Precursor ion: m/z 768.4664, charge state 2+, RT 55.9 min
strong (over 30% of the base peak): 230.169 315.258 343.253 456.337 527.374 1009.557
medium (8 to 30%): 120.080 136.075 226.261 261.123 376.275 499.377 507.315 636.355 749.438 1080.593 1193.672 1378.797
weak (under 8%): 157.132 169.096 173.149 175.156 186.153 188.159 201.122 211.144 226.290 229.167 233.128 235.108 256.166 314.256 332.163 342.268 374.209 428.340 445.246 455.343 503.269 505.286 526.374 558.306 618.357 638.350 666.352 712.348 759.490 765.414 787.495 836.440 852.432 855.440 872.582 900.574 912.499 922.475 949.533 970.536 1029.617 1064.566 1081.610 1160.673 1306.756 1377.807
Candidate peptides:
* (tmt)-ILAPYLEMK(tmt) (99%)
PTMs: a TMT 6/10/11-plex tag on the N-terminus and a TMT 6/10/11-plex tag on K9
Matched intensity: 78%
Taxon: Homo sapiens
Peak annotations: 376.275: y1, 507.315: y2, 636.355: y3, 749.438: y4, 912.499: y5, 1009.557: y6, 505.286: y6++, 1080.593: y7, 1193.672: y8, 343.253: b1, 456.337: b2, 527.374: b3, 787.495: b5, 900.574: b6, 1029.617: b7, 315.258: a1, 428.340: a2, 499.377: a3, 759.490: a5, 872.582: a6, 169.096: internal AP, 233.128: internal PY-CO, 261.123: internal PY, 374.209: internal PYL, 445.246: internal LAPY, 136.075: Y immonium, 230.169: tag ion

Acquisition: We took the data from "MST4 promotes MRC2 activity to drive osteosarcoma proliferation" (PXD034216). Sample source (organism): Homo sapiens. Experimental condition: strain: SaOS-2; material: osteosarcoma cells; tmt mix: MST4 overexpression and empty vector control, three replicates each. Digestion of the proteins employed trypsin. Spectra were recorded on Orbitrap Fusion using HCD fragmentation.